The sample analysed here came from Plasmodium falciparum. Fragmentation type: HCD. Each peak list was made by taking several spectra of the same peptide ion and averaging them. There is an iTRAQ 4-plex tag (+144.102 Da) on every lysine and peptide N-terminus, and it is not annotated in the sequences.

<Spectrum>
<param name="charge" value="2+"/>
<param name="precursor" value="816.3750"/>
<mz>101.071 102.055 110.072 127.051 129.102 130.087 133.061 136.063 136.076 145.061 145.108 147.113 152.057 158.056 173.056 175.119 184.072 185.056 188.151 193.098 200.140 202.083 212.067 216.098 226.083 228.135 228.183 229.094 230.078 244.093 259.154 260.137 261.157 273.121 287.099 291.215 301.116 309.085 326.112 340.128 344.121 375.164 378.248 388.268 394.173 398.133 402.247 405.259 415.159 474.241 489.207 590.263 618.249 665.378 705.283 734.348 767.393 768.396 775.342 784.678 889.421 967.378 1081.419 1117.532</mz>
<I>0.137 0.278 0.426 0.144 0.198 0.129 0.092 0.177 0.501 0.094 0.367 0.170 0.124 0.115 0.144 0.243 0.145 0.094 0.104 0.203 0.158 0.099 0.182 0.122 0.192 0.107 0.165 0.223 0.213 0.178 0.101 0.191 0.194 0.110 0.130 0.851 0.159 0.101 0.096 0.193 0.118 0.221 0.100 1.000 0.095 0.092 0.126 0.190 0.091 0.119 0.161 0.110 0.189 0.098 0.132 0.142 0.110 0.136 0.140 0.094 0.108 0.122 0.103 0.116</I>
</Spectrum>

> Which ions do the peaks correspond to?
{"imm E": 102.06, "imm Y": 136.08, "intact tag": 145.11, "b1": 260.14, "y1": 291.22, "b2": 375.16, "y2": 388.27, "b3": 489.21, "a4": 590.26, "b4": 618.25, "y4": 665.38, "b5": 705.28, "b7": 967.38, "b8": 1081.42}

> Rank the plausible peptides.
{"DDNESFDNYPK": "99%"}

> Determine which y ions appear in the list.
y1, y2 and y4.